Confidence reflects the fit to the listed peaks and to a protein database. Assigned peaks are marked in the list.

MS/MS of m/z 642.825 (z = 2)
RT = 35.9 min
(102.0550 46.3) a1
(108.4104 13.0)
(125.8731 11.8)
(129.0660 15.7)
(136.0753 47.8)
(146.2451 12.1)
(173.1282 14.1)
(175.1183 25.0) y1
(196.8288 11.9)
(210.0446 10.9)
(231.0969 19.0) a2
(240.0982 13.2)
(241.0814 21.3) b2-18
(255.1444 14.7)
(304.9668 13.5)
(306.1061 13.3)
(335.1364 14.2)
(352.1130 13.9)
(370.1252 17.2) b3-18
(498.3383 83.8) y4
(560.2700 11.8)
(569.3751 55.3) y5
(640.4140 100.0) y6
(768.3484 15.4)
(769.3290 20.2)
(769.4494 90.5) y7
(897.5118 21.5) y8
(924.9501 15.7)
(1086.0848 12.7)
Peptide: EEEQEAAPILR
Estimated probability: 99%
Could also be: none
Matched intensity: 62%
Bond coverage: 6 of 10
From protein: LysM peptidoglycan-binding domain-containing protein (PV946_03545, A0AAP3YCX2)
Protein positions: 307-317
Neutral mass: 1283.635 Da
Residues the ladder does not order: P8-L10

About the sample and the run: Species sampled: Bacillus amyloliquefaciens. Sample conditions: strain: Ba168 (CGMCC 6462); material: culture supernatant proteins; medium: inorganic nitrogen medium (glucose, ammonium sulfate); time: 72 h; extract: ammonium sulfate precipitate, tryptic digest. The digest was prepared with trypsin. Tandem mass spectra were obtained on Q Exactive.